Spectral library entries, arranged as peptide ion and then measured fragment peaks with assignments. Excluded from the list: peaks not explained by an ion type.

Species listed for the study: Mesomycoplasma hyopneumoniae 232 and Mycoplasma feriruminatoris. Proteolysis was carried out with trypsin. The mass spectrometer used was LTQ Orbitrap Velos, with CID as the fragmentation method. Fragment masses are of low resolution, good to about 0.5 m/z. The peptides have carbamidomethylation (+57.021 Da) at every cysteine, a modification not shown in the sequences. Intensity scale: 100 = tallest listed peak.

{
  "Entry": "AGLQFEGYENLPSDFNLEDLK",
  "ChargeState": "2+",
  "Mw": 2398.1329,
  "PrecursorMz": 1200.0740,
  "data": {"504.28": [20, "y4"], "617.42": [26, "y5"], "646.40": [20, "b6"], "731.47": [33, "y6"], "866.47": [13, "b8"], "878.49": [89, "y7"], "879.55": [27, "y7 isotope"], "993.53": [46, "y8"], "994.62": [16, "y8 isotope"], "995.61": [19, "b9"], "996.66": [15, "b9 isotope"], "1062.66": [17, "y9-H2O"], "1080.66": [28, "y9"], "1091.54": [13, "b10-H2O"], "1092.56": [30, "b10-NH3"], "1109.56": [24, "b10"], "1204.66": [17, "b11-H2O"], "1205.67": [29, "b11-NH3"], "1206.71": [18, "b11-NH3 isotope"], "1222.62": [100, "b11"], "1223.61": [81, "b11 isotope"], "1290.74": [89, "y11"], "1291.82": [41, "y11 isotope"], "1404.73": [88, "y12"], "1405.80": [46, "y12 isotope"], "1521.74": [17, "b14"], "1522.85": [14, "b14 isotope"], "1533.88": [72, "y13"], "1534.83": [43, "y13 isotope"], "1668.78": [16, "b15"], "1696.99": [16, "y14"], "1697.98": [14, "y14 isotope"], "1753.96": [80, "y15"], "1754.98": [67, "y15 isotope"]}
}
Conf.: confident

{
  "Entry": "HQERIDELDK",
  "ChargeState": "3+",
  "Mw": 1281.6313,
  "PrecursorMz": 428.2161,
  "data": {"262.12": [5, "y2"], "266.09": [5, "b2"], "310.27": [4, "y5++"], "390.28": [31, "b6++"], "395.25": [7, "b3"], "454.79": [31, "b7++"], "504.25": [6, "y4"], "509.45": [18, "y8++"], "511.41": [19, "b8++"], "551.35": [19, "b4"], "564.54": [16, "y9-H2O++"], "568.92": [100, "b9++"], "573.38": [48, "y9++"]}
}
Conf.: confident

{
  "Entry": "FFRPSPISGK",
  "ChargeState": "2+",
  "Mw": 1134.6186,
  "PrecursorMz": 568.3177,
  "data": {"204.14": [15, "y2"], "267.12": [13, "a2"], "273.18": [8, "y3-H2O"], "291.14": [47, "y3"], "423.28": [8, "a3"], "451.28": [36, "b3"], "452.25": [13, "b3 isotope"], "501.25": [16, "y5"], "607.43": [8, "a5"], "635.40": [25, "b5"], "636.38": [11, "b5 isotope"], "685.41": [53, "y7"], "686.37": [12, "y7 isotope"], "824.57": [7, "y8-NH3"], "845.54": [100, "b7"], "846.50": [45, "b7 isotope"], "914.59": [11, "b8-H2O"], "932.51": [40, "b8"], "933.52": [20, "b8 isotope"], "989.52": [32, "b9"], "990.58": [20, "b9 isotope"]}
}
Conf.: confident

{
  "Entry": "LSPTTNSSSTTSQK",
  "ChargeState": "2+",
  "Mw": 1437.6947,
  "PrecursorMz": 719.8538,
  "data": {"564.33": [1, "y5"], "611.02": [12, "y12-H2O++"], "619.95": [100, "y12++"], "651.33": [2, "y6"], "663.50": [6, "y13++"], "738.34": [3, "y7"], "825.40": [3, "y8"], "939.44": [4, "y9"], "940.52": [1, "y9 isotope"], "1040.52": [4, "y10"], "1041.48": [2, "y10 isotope"], "1238.66": [2, "y12"], "1239.60": [1, "y12 isotope"]}
}
Conf.: confident

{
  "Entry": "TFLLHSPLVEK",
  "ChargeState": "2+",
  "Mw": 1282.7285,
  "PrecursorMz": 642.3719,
  "data": {"221.07": [25, "a2"], "249.05": [27, "b2"], "258.07": [5, "y2-H2O"], "276.17": [5, "y2"], "362.17": [28, "b3"], "363.18": [4, "b3 isotope"], "375.19": [4, "y3"], "405.17": [17, "y7++"], "447.26": [5, "a4"], "457.35": [4, "b4-H2O"], "461.90": [12, "y8++"], "475.37": [6, "b4"], "518.39": [39, "y9++"], "567.39": [5, "y5-H2O"], "584.37": [14, "a5"], "585.31": [30, "y5"], "586.35": [9, "y5 isotope"], "592.09": [11, "y10++"], "612.39": [17, "b5"], "613.36": [3, "b5 isotope"], "654.42": [6, "y6-H2O"], "672.37": [52, "y6"], "673.35": [22, "y6 isotope"], "681.40": [5, "b6-H2O"], "699.43": [16, "b6"], "700.40": [4, "b6 isotope"], "791.40": [22, "y7-H2O"], "809.46": [100, "y7"], "810.42": [27, "y7 isotope"], "891.61": [3, "b8-H2O"], "904.46": [4, "y8-H2O"], "909.59": [8, "b8"], "910.59": [4, "b8 isotope"], "922.61": [32, "y8"], "923.60": [14, "y8 isotope"], "990.64": [6, "b9-H2O"], "1008.54": [23, "b9"], "1009.68": [4, "b9 isotope"], "1035.61": [14, "y9"], "1036.75": [7, "y9 isotope"], "1119.65": [3, "b10-H2O"], "1137.66": [10, "b10"], "1138.68": [8, "b10 isotope"]}
}
Conf.: confident